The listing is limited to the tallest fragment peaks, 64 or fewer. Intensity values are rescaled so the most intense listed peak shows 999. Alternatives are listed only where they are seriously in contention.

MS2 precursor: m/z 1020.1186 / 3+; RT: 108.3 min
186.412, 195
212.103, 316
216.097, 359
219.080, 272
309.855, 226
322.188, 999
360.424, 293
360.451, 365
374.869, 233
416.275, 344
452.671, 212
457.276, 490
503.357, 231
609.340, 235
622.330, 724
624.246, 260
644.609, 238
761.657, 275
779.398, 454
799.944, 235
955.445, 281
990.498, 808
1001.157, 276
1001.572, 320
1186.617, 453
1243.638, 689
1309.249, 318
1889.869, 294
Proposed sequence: TNMDEFAM[+15.9949]GSSNENSAIGPVPNPYDKTR
Probability correct: 0.40
Not ruled out: TNM[+15.9949]DEFAMGSSNENSAIGPVPNPYDKTR (confidence 0.20); something unlisted (confidence 0.40)
The fragments leave the site open.
Precursor neutral mass: 3057.334 Da
Matched peaks, assuming the first:
186.412, 195 [unknown]
212.103, 316 [unknown]
216.097, 359 [b2]
219.080, 272 [unknown]
309.855, 226 [unknown]
322.188, 999 [unknown]
360.424, 293 [unknown]
360.451, 365 [unknown]
374.869, 233 [unknown]
416.275, 344 [unknown]
452.671, 212 [unknown]
457.276, 490 [unknown]
503.357, 231 [unknown]
609.340, 235 [unknown]
622.330, 724 [unknown]
624.246, 260 [unknown]
644.609, 238 [unknown]
761.657, 275 [unknown]
779.398, 454 [y6]
799.944, 235 [unknown]
955.445, 281 [unknown]
990.498, 808 [y8]
1001.157, 276 [unknown]
1001.572, 320 [unknown]
1186.617, 453 [y10]
1243.638, 689 [y11]
1309.249, 318 [unknown]
1889.869, 294 [unknown]

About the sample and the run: Sample source (organism): Chlorobaculum tepidum TLS. Experimental condition: material: whole cell lysate; time: 20 hours post incubation. Enzyme: trypsin. Fragmentation type: HCD.